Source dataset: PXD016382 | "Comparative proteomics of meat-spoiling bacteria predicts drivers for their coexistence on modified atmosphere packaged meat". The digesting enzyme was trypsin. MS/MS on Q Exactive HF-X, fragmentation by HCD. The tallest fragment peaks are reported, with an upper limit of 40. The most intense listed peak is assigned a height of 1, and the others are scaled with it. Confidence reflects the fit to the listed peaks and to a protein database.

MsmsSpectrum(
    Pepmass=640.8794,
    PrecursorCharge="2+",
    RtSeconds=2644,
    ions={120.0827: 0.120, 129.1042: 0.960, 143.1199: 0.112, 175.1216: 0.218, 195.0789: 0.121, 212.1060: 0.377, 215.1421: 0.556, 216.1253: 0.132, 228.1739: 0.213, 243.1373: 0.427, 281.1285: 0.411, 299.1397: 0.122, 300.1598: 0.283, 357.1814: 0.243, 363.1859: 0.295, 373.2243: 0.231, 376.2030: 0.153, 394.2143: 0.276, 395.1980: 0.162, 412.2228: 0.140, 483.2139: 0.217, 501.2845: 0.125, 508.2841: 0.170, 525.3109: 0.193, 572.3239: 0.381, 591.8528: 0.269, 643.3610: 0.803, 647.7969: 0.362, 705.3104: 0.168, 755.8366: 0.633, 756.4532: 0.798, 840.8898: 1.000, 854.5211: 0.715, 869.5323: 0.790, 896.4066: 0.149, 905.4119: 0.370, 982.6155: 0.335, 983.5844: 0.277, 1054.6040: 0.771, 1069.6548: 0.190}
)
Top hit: NPSLLIAAQPTR - 99%
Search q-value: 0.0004 | Neutral mass: 1279.744 Da | Order not fixed by the main ion series: N1-P2, P10-T11
Peak annotations:
- y1, 175.1216
- b2-17, 195.0789
- b2, 212.1060
- b3-18, 281.1285
- b3, 299.1397
- y3, 373.2243
- b4-18, 394.2143
- b4-17, 395.1980
- b4, 412.2228
- y4, 501.2845
- b5-17, 508.2841
- b5, 525.3109
- y5, 572.3239
- y6, 643.3610
- y7, 756.4532
- y8, 869.5323
- y9, 982.6155
- y10, 1069.6548